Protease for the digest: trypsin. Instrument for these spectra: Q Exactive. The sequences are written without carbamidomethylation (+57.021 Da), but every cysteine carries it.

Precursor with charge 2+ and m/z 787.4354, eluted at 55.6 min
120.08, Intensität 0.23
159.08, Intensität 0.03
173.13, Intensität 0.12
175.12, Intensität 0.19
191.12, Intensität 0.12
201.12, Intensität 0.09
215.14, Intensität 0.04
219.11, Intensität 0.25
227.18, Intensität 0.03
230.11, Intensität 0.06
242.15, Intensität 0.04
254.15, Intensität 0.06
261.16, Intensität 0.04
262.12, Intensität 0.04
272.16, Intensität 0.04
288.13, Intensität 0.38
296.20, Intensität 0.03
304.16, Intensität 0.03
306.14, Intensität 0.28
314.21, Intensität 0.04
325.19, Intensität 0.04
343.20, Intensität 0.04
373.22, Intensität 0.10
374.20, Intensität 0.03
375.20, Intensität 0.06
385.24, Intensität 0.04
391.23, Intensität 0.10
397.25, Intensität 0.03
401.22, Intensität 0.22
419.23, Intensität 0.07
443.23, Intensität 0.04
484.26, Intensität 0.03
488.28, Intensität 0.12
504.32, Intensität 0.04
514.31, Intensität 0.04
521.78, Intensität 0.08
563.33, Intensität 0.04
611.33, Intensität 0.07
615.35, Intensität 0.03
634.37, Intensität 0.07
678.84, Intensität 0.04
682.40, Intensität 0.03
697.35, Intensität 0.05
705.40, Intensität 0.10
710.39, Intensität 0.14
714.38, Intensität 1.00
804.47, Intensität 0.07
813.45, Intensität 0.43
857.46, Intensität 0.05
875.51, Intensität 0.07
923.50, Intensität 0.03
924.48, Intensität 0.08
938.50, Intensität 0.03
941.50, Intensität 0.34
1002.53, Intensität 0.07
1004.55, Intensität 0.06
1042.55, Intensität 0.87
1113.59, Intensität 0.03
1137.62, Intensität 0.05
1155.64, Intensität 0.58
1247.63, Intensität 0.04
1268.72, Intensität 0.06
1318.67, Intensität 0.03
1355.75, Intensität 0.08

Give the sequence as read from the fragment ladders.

Precursor record: m/z 787.4354 | charge 2+ | neutral mass 1572.856 Da.

y ladder, starting at 19.018 for water plus a proton, read from the C-terminus:
y1 175.12: +156.10 = R
y2 304.16: +129.04 = E
y3 375.20: +71.04 = A
y4 488.28: +113.08 = L/I
y6 714.38: +226.10 = a gap, perhaps E + P
y7 813.45: +99.07 = V
y8 941.50: +128.05 = Q
y9 1042.55: +101.05 = T
y10 1155.64: +113.09 = L/I
y11 1268.72: +113.08 = L/I
y12 1355.75: +87.03 = S
Subtracting the last y ion from MH+: 218.11 = a gap, perhaps A + F

b series from the N-terminal end, starting value H+ (1.007):
b2 219.11: +218.10 = a gap, perhaps A + F
b3 306.14: +87.03 = S
b4 419.23: +113.09 = L/I

What the steps support is <218.10>SLLTQV<226.10>LAER; they leave the rest open. Mass does not tell L from I, so L stands for either.

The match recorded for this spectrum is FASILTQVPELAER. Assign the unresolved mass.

FA accounts for the 218.10 gap (calc. 218.106).
PE accounts for the 226.10 gap (calc. 226.095).
Peptide mass: 1572.851 Da (calculated).

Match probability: 99%
Fragment annotation: y6+ at 714.38 | y9+ at 1042.55 | y10+ at 1155.64 | y7+ at 813.45 | b3-H2O+ at 288.13 | y8+ at 941.50 | b3+ at 306.14 | b2+ at 219.11 | imm(F) at 120.08 | b4-H2O+ at 401.22 | y1+ at 175.12 | SI-CO internal at 173.13 | a2+ at 191.12 | y4+ at 488.28 | a4+ at 391.23 | SI internal at 201.12 | y9++ at 521.78 | y12+ at 1355.75 | y8-NH3+ at 924.48 | b4+ at 419.23 | ASI-H2O internal at 254.15 | TQ internal at 230.11 | y3+ at 375.20 | y11+ at 1268.72 | y10-H2O+ at 1137.62 | y6-NH3+ at 697.35 | ASI internal at 272.16 | ASIL internal at 385.24 | LTQ internal at 343.20 | SIL internal at 314.21 | QVP internal at 325.19 | b5-H2O+ at 514.31 | LT internal at 215.14 | y8-H2O+ at 923.50 | SIL-H2O internal at 296.20 | AS internal at 159.08 | IL internal at 227.18 | y2+ at 304.16 | b6-H2O+ at 615.35